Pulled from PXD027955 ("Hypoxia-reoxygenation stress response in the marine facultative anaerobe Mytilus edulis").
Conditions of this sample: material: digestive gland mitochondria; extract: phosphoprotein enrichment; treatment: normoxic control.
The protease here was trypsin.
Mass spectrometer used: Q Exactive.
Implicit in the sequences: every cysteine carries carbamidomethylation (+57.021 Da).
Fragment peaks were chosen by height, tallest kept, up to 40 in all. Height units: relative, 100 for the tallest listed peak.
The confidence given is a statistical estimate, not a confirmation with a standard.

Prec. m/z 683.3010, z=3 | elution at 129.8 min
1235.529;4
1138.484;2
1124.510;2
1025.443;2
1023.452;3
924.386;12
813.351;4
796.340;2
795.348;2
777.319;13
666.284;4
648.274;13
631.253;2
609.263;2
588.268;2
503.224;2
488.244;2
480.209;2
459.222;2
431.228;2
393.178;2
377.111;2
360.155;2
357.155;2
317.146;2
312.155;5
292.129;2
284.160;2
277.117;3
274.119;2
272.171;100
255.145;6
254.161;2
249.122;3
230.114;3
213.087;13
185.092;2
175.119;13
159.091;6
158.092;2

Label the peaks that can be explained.
175.119 y1 +R | 272.171 y2 +P | 488.244 y4 +TD | 648.274 y5 +C | 777.319 y6 +E | 924.386 y7 +F | 1023.452 y8 +V | 1138.484 y9 +D | 1235.529 y10 +P | 274.119 b2 +WS | 503.224 b4 +TQ | 666.284 b5 +Y | 813.351 b6 +F | 1025.443 b8 +PD | 1124.510 b9 +V | 158.092 y1-NH3 | 254.161 y2-H2O | 255.145 y2-NH3 | 631.253 y5-NH3 | 609.263 y10-H2O++ | 357.155 b3-H2O | 795.348 b6-H2O | 796.340 b6-NH3 | 185.092 internal PD-CO | 213.087 internal PD | 230.114 internal TQ | 249.122 internal FE-CO | 277.117 internal FE | 292.129 internal QY | 312.155 internal PDV | 317.146 internal STQ | 360.155 internal FPD | 377.111 internal CTD | 393.178 internal TQY | 459.222 internal FPDV | 480.209 internal STQY | 588.268 internal PDVFE | 159.091 immonium W

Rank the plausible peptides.
WSTQYFPDVFECTDPR [secure, 99%]

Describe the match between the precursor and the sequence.
Error +1.5 ppm vs. calculated m/z 683.3000.

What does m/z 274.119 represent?
You are looking at b2 at m/z 274.119, which corresponds to the first 2 residues (WS), charge 1+.

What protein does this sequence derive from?
COL6A (MEDL_61672, A0A8S3UXN4), residues 341 to 356.